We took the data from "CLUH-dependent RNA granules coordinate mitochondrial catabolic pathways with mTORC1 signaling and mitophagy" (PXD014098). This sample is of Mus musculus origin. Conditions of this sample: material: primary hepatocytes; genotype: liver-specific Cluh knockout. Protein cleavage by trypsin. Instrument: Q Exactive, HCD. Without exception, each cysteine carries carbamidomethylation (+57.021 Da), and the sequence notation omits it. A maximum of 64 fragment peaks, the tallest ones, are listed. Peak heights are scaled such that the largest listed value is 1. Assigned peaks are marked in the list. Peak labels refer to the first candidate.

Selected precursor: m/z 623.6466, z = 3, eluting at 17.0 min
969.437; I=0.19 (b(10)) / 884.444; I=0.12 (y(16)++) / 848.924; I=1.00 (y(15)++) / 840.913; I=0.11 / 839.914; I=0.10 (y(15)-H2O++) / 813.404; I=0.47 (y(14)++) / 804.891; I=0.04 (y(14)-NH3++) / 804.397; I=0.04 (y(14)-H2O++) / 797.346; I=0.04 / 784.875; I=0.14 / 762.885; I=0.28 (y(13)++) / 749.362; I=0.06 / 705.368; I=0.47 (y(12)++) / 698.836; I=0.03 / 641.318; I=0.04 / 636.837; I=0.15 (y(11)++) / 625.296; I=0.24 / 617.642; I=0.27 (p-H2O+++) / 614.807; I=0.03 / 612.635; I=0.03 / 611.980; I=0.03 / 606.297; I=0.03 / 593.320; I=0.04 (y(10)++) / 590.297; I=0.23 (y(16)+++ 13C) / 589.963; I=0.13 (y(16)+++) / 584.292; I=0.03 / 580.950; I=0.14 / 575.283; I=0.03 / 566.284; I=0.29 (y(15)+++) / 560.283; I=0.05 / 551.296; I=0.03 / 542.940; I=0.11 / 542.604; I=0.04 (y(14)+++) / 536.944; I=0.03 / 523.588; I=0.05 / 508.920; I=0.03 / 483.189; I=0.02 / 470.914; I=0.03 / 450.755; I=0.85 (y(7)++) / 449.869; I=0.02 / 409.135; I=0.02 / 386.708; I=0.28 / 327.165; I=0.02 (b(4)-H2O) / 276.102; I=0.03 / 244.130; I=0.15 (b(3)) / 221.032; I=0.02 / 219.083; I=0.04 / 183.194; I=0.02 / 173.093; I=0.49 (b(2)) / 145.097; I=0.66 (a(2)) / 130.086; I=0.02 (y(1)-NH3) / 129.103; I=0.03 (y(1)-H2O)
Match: TAATDHSLGDSRRQPEK (confident)
Modified residues: none
Elemental formula: C75H125N27O29
Mass error: +2.3 ppm
Intensity explained: 78%
Backbone bonds with an ion: 8 of 16
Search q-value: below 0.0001
Precursor neutral mass: 1867.918 Da
Order not fixed by the main ion series: L8-D10, S11-K17